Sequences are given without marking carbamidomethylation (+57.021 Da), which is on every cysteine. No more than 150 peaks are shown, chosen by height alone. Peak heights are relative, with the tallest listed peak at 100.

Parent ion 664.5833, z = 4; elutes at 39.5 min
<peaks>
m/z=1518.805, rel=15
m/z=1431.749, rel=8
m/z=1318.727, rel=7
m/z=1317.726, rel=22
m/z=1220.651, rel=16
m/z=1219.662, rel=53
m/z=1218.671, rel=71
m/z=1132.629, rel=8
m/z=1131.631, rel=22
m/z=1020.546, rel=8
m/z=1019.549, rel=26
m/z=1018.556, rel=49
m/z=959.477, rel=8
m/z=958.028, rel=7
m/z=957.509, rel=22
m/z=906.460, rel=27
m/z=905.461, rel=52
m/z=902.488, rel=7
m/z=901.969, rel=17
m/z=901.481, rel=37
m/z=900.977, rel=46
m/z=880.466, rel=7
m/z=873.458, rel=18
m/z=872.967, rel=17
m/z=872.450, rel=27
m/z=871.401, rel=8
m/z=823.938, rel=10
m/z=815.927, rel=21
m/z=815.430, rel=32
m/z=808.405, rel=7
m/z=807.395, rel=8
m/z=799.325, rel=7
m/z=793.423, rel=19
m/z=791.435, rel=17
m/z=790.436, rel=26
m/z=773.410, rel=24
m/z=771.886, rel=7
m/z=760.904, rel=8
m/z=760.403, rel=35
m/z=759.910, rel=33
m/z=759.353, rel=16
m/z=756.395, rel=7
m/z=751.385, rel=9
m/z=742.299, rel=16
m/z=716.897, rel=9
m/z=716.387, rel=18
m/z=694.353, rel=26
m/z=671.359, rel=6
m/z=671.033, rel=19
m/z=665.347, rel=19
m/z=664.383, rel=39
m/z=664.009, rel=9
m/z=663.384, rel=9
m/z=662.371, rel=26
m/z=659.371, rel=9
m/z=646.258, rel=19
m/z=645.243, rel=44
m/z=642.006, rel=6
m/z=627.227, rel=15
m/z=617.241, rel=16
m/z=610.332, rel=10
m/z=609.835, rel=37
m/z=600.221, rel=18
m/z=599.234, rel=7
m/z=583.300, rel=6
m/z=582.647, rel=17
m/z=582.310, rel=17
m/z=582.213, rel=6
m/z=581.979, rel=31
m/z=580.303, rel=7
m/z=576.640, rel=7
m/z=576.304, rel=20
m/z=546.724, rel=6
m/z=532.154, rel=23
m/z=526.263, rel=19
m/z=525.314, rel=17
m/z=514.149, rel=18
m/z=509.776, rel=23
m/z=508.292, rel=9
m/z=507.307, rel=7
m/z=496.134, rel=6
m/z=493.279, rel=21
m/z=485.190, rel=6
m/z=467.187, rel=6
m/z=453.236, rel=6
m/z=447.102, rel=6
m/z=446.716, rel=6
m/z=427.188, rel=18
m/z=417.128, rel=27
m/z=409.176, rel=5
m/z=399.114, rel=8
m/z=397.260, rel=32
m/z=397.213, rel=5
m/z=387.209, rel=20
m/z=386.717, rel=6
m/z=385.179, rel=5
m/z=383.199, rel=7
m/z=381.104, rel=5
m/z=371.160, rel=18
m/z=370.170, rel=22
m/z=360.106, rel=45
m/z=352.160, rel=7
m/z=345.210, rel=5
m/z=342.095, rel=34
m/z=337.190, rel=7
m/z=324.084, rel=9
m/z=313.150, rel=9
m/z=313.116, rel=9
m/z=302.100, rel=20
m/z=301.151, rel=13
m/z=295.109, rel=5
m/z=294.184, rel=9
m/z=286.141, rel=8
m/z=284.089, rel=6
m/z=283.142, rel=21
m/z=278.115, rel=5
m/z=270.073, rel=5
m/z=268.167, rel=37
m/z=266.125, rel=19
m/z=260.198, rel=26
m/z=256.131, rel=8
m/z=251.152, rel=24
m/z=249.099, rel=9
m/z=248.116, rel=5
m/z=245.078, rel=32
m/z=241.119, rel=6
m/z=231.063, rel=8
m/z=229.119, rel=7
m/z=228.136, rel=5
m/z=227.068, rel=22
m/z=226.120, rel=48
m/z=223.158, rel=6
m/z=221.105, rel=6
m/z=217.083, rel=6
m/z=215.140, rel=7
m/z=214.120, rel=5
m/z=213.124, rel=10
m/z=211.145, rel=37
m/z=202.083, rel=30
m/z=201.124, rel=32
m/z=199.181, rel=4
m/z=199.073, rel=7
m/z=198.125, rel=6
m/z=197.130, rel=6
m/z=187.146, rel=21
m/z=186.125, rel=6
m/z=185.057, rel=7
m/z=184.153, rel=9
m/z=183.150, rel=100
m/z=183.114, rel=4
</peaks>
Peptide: GDEDDIPLGPQSNVSLLDQHQHLK
Conf.: very high, 99%
PTMs: none; Molecular formula: C113H179N33O41; Bond coverage: 20 of 23; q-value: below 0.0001; Precursor neutral mass: 2654.304 Da; Order not fixed by the main ion series: G1-E3, L23-K24
Assigned peaks: int. SL-H2O (183.11) | int. IP-CO (183.15) | int. IP-CO M+1 (184.15) | int. NV-CO (186.13) | int. PQ-CO (198.13) | int. SL (201.12) | int. SN (202.08) | int. IP (211.15) | int. NV (214.12) | int. DE-CO (217.08) | int. HL-CO (223.16) | int. PQ (226.12) | int. DE-H2O (227.07) | int. DI (229.12) | int. DD (231.06) | int. DE (245.08) | int. HL (251.15) | y2 (260.20) | int. QH (266.13) | int. PLG (268.17) | int. GPQ (283.14) | b3-H2O (284.09) | int. SNV (301.15) | b3 (302.10) | int. PQS (313.15) | int. DED-H2O (342.10) | int. DED (360.11) | y6-NH3++ (387.21) | y3 (397.26) | b4-H2O (399.11) | b4 (417.13) | y7++ (453.24) | int. PLGPQ (493.28) | y4-H2O (507.31) | y4-NH3 (508.29) | y8++ (509.78) | b5-H2O (514.15) | y4 (525.31) | int. PQSNV (526.26) | b5 (532.15) | y15+++ (581.98) | y15+++ M+1 (582.31) | y15+++ M+2 (582.65) | y10++ (609.84) | y10++ M+1 (610.33) | a6 (617.24) | b6-H2O (627.23) | b6 (645.24) | y11++ (659.37) | y5 (662.37) | y18+++ (671.03) | y12++ (716.39) | b7 (742.30) | y13-NH3++ (751.39) | y13++ (759.91) | y6-NH3 (773.41) | y6 (790.44) | y6 M+1 (791.44) | y14-NH3++ (815.43) | y14-NH3++ M+1 (815.93) | y14++ (823.94) | y15++ (872.45) | y16++ (900.98) | y16++ M+1 (901.48) | y7 (905.46) | y7 M+1 (906.46) | y17++ (957.51) | y8 (1018.56) | y9 (1131.63) | y9 M+1 (1132.63) | y10 (1218.67) | y11 (1317.73) | y11 M+1 (1318.73) | y13 (1518.81)

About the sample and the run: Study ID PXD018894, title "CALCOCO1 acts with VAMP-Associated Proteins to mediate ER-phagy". Sample origin: Homo sapiens. The sample: strain: Flp-In T-REx HEK293; material: cell lysate; genotype: stable expression of EGFP-CALCOCO1; treatment: bait: EGFP-CALCOCO1; extract: GFP immunoprecipitate. The digestion used trypsin. Fragment spectra were generated by HCD and measured on Q Exactive.